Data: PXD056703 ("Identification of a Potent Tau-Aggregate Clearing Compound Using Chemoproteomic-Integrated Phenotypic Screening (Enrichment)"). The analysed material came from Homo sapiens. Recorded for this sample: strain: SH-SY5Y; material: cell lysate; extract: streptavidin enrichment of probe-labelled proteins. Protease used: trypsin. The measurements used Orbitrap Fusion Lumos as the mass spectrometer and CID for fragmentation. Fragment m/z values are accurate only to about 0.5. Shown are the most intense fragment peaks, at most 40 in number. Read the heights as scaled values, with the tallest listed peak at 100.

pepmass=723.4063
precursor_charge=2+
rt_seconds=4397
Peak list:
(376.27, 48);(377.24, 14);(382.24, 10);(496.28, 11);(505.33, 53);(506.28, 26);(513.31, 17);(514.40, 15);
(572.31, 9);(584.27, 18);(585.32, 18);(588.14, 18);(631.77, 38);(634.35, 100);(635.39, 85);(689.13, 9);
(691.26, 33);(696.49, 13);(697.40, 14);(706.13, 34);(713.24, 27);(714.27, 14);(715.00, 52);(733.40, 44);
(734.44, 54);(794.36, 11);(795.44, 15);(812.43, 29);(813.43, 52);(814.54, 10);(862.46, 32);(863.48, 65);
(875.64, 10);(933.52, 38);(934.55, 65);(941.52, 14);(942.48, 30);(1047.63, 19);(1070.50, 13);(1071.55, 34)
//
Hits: {"ALSQLAEVEEK(+229.16)": 0.99}
Theoretical neutral mass: 1444.7976 Da | Bonds covered: 6 of 10 | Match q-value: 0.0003 | Order taken from the database: A1-L5
What each peak is:
y1 376.27
y1 isotope 377.24
b4-H2O 382.24
b5-NH3 496.28
y2 505.33
b5 513.31
b6 584.27
y3 634.35
b7 713.24
b7 isotope 714.27
y4 733.40
b8-H2O 794.36
b8-NH3 795.44
b8 812.43
y5 862.46
y6 933.52
b9 941.52
b10 1070.50